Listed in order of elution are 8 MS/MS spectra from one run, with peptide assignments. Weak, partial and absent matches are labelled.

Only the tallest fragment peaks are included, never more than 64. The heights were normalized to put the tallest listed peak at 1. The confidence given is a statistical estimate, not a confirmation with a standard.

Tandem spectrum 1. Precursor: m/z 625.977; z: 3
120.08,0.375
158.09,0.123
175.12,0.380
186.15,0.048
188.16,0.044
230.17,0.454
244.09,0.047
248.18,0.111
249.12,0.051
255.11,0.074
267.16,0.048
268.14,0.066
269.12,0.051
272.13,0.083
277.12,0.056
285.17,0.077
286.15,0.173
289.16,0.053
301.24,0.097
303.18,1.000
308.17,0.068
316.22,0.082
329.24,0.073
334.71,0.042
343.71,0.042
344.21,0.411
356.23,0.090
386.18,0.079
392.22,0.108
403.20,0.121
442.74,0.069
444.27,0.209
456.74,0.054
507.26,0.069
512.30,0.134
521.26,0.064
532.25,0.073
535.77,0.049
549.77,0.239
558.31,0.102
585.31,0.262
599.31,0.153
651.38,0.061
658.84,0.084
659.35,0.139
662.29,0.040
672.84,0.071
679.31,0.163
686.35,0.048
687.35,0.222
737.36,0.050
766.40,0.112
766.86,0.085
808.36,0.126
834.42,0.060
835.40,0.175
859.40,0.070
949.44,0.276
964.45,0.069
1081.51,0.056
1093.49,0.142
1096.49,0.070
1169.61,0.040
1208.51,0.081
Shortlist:
* [TMT6plex]-NPARDEEGVFENNR (confidence 0.99)
Ions assigned: 230.17 = cleaved tag, 344.21 = b1+, 175.12 = y1+, 120.08 = Imm-F, 549.77 = b8++, 835.40 = y7+, 679.31 = y5+, 599.31 = b9++, 1093.49 = y9+, 512.30 = b3+, 158.09 = y1-NH3+, 403.20 = y3+, 766.40 = b5-NH3+, 392.22 = b5++, 766.86 = y13++, 272.13 = y2-NH3+, 316.22 = a1+, 1208.51 = y10+, 386.18 = y3-NH3+, 532.25 = y4+, 672.84 = b10++, 964.45 = y8+, 521.26 = b7++, 651.38 = b4-NH3+, 1081.51 = b8-NH3+, 277.12 = internal FE, 456.74 = b6++, 289.16 = y2+, 249.12 = internal FE-CO, 737.36 = b11++, 244.09 = internal EN, 334.71 = b4++, 662.29 = y5-NH3+
Likely co-fragmented peptide: [TMT6plex]-VDNEFDQR [z=2] - 303.18 = y2+, 444.27 = b2+, 558.31 = b3+, 687.35 = b4+, 808.36 = y6+, 834.42 = b5+, 949.44 = b6+

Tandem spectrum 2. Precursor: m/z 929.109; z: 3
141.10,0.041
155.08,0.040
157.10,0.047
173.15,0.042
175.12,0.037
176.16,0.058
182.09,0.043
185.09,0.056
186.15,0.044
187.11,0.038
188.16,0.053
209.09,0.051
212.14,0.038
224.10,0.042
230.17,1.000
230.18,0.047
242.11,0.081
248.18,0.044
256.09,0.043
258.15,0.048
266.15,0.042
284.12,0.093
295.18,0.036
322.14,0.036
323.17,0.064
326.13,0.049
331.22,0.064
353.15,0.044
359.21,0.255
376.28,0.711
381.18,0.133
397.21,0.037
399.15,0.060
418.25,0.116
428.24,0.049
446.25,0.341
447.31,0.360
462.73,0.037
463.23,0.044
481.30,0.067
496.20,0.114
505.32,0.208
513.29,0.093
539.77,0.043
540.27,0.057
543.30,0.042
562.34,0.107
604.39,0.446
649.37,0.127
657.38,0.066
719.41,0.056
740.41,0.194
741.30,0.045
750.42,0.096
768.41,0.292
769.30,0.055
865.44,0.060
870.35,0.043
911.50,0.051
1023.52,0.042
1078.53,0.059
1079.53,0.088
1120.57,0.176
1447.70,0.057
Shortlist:
* [TMT6plex]-ESPPQPPADDGSEEPGSETSDAK[TMT6plex] (confidence 0.99)
Ions assigned: 230.17 = cleaved tag, 376.28 = y1+, 447.31 = y2+, 446.25 = b2+, 768.41 = b5+, 359.21 = b1+, 740.41 = a5+, 1120.57 = y9+, 381.18 = internal PPAD, 649.37 = y4+, 418.25 = a2+, 496.20 = internal PPADD, 562.34 = y3+, 750.42 = y5+, 284.12 = internal PAD, 242.11 = internal PGS, 331.22 = a1+, 323.17 = internal PPQ, 399.15 = internal PADD, 428.24 = b2-H2O+, 266.15 = internal PPA, 1023.52 = y8+, 224.10 = internal PGS-H2O, 543.30 = b3+

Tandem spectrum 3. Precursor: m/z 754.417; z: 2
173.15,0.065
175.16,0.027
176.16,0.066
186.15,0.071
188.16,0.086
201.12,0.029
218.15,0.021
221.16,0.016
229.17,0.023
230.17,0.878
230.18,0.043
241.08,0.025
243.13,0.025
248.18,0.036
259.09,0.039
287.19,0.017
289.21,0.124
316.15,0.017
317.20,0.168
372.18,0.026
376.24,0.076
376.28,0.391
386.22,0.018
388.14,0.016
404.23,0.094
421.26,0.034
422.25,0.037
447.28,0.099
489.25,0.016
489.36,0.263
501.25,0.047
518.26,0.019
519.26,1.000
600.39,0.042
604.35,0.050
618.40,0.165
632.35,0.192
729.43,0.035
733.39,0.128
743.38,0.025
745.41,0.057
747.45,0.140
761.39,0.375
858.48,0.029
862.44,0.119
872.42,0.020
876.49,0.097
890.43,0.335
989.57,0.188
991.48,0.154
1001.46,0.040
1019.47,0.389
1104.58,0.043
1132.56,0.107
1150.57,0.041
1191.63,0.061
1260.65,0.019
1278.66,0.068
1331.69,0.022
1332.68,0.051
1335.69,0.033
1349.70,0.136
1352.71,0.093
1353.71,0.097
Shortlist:
* [TMT6plex]-SSDLEEELK[TMT6plex] (confidence 0.99)
Ions assigned: 519.26 = b3+, 230.17 = cleaved tag, 376.28 = y1+, 1019.47 = b7+, 761.39 = b5+, 890.43 = b6+, 489.36 = y2+, 632.35 = b4+, 989.57 = y6+, 317.20 = b1+, 618.40 = y3+, 991.48 = a7+, 747.45 = y4+, 733.39 = a5+, 289.21 = a1+, 862.44 = a6+, 1132.56 = b8+, 876.49 = y5+, 404.23 = b2+, 376.24 = a2+, 1191.63 = y8+, 745.41 = p-H2O++, 604.35 = a4+, 501.25 = b3-H2O+, 600.39 = y3-H2O+, 1001.46 = b7-H2O+, 259.09 = internal EE, 729.43 = y4-H2O+, 858.48 = y5-H2O+, 372.18 = internal LEE, 743.38 = b5-H2O+, 241.08 = internal EE-H2O, 243.13 = internal LE, 872.42 = b6-H2O+, 386.22 = b2-H2O+, 316.15 = internal SDL, 388.14 = internal EEE

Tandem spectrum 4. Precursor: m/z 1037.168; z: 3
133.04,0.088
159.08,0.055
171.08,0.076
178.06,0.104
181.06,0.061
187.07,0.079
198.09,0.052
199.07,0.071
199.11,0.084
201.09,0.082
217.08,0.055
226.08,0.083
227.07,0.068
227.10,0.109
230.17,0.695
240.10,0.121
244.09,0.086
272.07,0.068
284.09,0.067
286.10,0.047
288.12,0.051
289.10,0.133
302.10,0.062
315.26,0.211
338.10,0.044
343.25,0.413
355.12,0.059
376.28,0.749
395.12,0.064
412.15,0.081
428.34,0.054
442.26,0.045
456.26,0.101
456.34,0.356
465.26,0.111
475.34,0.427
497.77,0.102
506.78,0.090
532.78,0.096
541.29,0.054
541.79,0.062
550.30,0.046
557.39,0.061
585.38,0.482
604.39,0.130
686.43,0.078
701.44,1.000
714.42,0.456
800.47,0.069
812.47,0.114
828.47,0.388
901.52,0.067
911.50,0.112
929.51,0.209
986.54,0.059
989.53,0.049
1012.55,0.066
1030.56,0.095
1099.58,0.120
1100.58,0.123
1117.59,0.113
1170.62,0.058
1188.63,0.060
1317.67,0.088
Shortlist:
* [TMT6plex]-ILEENTTSAEASSEQDGEC[Carbamidomethyl]QPEVK[TMT6plex] (confidence 0.99)
Ions assigned: 701.44 = y4+, 376.28 = y1+, 230.17 = cleaved tag, 585.38 = b3+, 714.42 = b4+, 475.34 = y2+, 343.25 = b1+, 828.47 = b5+, 456.34 = b2+, 315.26 = a1+, 929.51 = b6+, 289.10 = internal C[Carbamidomethyl]Q, 604.39 = y3+, 1100.58 = b8-H2O+ M+1, 1099.58 = b8-H2O+, 812.47 = y5-NH3+, 1117.59 = b8+, 911.50 = b6-H2O+, 227.10 = internal PE, 1030.56 = b7+, 1317.67 = b10+, 133.04 = Imm-C(cam), 244.09 = internal EN, 199.11 = internal PE-CO, 226.08 = internal EN-H2O, 201.09 = internal AE, 187.07 = internal GE, 686.43 = a4+, 199.07 = internal SE-H2O, 800.47 = a5+, 901.52 = a6+, 284.09 = internal DGE-H2O, 1012.55 = b7-H2O+, 302.10 = internal DGE, 557.39 = a3+, 1188.63 = b9+, 1170.62 = b9-H2O+, 217.08 = internal SE, 159.08 = internal SA, 428.34 = a2+, 288.12 = internal SAE, 989.53 = y6+

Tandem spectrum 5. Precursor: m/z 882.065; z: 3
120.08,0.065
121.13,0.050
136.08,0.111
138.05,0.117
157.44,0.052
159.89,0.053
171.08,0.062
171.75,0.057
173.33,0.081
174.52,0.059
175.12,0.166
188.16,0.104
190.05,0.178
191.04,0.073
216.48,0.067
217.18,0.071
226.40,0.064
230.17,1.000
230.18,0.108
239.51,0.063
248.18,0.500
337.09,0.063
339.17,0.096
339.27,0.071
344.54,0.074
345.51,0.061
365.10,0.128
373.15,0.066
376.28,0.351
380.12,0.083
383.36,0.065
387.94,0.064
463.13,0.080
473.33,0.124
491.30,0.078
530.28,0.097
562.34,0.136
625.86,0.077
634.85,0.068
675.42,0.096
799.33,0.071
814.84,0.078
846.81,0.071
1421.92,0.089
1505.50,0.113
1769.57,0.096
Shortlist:
* [Acetyl]-M[Oxidation]M[Oxidation]C[Carbamidomethyl]GAPSATMPATTETQEIADK[TMT6plex] (confidence 0.80)
* [Acetyl]-M[Oxidation]MC[Carbamidomethyl]GAPSATM[Oxidation]PATTETQEIADK[TMT6plex] (confidence 0.10)
The fragments leave the site open.
Ions assigned for the leading candidate: 230.17 = cleaved tag, 376.28 = y1+, 190.05 = b1+, 562.34 = y3+, 675.42 = y4+, 491.30 = y2+, 337.09 = b2+

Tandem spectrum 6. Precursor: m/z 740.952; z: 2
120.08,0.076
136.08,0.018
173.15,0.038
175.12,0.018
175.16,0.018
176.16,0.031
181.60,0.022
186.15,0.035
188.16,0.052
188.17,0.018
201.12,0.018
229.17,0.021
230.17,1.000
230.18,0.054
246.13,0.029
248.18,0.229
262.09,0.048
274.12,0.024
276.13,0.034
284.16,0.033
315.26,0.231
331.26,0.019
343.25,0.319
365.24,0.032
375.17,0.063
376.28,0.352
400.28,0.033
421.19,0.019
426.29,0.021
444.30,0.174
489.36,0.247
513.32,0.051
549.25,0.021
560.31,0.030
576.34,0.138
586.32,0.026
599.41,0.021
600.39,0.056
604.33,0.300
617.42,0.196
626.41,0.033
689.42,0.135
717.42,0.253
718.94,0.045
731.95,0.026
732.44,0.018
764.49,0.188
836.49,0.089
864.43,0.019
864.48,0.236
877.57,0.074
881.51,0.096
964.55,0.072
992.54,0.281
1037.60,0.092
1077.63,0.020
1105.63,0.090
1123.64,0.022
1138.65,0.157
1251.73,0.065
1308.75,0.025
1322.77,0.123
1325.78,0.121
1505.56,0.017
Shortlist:
* [TMT6plex]-LTC[Carbamidomethyl]LFQLK[TMT6plex] (confidence 0.99)
Ions assigned: 230.17 = cleaved tag, 376.28 = y1+, 343.25 = b1+, 604.33 = b3+, 992.54 = b6+, 717.42 = b4+, 489.36 = y2+, 864.48 = b5+, 315.26 = a1+, 617.42 = y3+, 764.49 = y4+, 444.30 = b2+, 1138.65 = y7+, 576.34 = a3+, 689.42 = a4+, 1037.60 = y6+, 1105.63 = b7+, 836.49 = a5+, 120.08 = Imm-F, 877.57 = y5+, 964.55 = a6+, 375.17 = internal TC[Carbamidomethyl]L, 600.39 = y3-NH3+, 262.09 = internal TC[Carbamidomethyl], 276.13 = internal FQ, 246.13 = internal C[Carbamidomethyl]L-CO, 586.32 = b3-H2O+, 731.95 = p-H2O++, 274.12 = internal C[Carbamidomethyl]L, 549.25 = internal C[Carbamidomethyl]LFQ, 426.29 = b2-H2O+, 599.41 = y3-H2O+, 1077.63 = a7+, 421.19 = internal C[Carbamidomethyl]LF, 732.44 = p-NH3++

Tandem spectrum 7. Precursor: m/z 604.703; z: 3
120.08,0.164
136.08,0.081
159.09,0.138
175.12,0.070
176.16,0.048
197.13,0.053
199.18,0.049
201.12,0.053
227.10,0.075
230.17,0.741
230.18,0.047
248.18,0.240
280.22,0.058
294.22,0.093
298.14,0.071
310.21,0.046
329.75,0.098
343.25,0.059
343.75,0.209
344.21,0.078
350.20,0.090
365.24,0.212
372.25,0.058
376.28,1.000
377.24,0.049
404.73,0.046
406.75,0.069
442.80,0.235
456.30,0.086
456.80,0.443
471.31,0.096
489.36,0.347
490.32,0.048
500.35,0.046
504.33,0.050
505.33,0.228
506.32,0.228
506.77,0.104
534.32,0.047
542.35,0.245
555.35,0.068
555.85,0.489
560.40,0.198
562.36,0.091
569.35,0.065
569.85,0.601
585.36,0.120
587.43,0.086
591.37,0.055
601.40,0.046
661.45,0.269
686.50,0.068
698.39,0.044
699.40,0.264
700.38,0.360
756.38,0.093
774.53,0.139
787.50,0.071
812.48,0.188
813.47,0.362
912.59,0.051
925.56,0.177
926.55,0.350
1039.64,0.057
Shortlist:
* [TMT6plex]-AAVAPVTWSVISLLR (confidence 0.90)
Ions assigned: 230.17 = cleaved tag, 542.35 = b4+, 159.09 = Imm-W, 471.31 = b3+, 787.50 = y7+, 175.12 = y1+, 372.25 = b2+, 601.40 = y5+

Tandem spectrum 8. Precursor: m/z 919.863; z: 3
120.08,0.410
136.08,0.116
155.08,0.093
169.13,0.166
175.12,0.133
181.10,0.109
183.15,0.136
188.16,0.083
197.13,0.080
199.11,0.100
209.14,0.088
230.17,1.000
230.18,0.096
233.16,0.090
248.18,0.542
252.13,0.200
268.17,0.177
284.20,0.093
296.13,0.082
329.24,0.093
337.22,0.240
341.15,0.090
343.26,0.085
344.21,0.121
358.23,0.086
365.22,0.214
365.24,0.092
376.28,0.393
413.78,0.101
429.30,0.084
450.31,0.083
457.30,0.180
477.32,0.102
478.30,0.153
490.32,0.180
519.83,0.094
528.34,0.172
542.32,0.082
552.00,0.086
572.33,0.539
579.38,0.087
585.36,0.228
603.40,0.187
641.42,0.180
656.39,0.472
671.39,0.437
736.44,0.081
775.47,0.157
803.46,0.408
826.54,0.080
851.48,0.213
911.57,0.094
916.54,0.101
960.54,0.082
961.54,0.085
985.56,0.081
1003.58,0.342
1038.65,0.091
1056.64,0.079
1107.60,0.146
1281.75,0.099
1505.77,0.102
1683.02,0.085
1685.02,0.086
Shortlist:
* [TMT6plex]-VGAAGAFLSPPGLLAVFGGQDLNK[TMT6plex] (confidence 0.99)
Ions assigned: 230.17 = cleaved tag, 656.39 = b6+, 120.08 = Imm-F, 803.46 = b7+, 376.28 = y1+, 1003.58 = b9+, 585.36 = b5+, 365.22 = internal PPGL, 252.13 = internal PPG, 603.40 = y3+, 457.30 = b3+, 490.32 = y2+, 268.17 = internal PGL, 528.34 = b4+, 775.47 = a7+, 478.30 = internal PPGLL, 1107.60 = y8+, 916.54 = b8+, 329.24 = b1+, 284.20 = internal GLL, 961.54 = y7+ M+1, 429.30 = a3+, 960.54 = y7+, 985.56 = b9-H2O+

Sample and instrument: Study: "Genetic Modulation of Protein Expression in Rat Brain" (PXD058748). Sample species: Rattus norvegicus. Conditions of this sample: material: whole brain. The sample was digested using trypsin. How were the spectra acquired? On Orbitrap Fusion, using HCD.